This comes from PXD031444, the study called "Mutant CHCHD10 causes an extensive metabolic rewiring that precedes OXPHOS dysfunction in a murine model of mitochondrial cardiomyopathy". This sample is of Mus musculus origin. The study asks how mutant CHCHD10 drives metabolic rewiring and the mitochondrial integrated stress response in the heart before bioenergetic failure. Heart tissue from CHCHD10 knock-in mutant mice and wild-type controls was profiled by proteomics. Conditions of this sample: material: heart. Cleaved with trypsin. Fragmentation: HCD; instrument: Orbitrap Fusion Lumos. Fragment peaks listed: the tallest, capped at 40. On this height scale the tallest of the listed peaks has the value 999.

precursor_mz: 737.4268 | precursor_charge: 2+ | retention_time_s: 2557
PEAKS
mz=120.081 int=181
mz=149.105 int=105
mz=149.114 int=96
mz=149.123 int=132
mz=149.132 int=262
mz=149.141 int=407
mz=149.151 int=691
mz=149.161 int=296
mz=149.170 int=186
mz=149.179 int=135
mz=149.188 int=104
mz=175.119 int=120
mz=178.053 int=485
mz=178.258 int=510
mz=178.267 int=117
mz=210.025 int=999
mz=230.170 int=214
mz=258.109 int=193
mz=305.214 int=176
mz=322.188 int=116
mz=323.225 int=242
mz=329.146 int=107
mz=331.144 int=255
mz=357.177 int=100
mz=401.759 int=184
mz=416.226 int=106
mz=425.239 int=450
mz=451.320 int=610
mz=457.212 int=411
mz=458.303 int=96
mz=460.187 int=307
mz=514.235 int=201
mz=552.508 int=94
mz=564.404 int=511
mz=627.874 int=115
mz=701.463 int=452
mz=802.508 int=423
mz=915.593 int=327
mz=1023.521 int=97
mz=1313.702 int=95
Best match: MAQEVLTHLK[TMTpro], 0.99
Modified residues: a TMTpro tag on K10; Formula: C59[13C]7H113N15[15N]2O18S; Calculated mass: 1472.8346 Da; Cleavages seen: 7 of 9; Protein match: Exportin-1 (Xpo1, Q6P5F9); Protein positions: 45-54; Organism: Mus musculus; Order not fixed by the main ion series: M1-Q3
Labelled peaks: 451.320 is y1; 564.404 is y2; 701.463 is y3; 802.508 is y4; 915.593 is y5; 458.303 is y5^2; 331.144 is b3; 460.187 is b4; 1023.521 is b9; 627.874 is y8-17^2; 329.146 is int(AQE); 357.177 is int(QEV); 305.214 is tag ion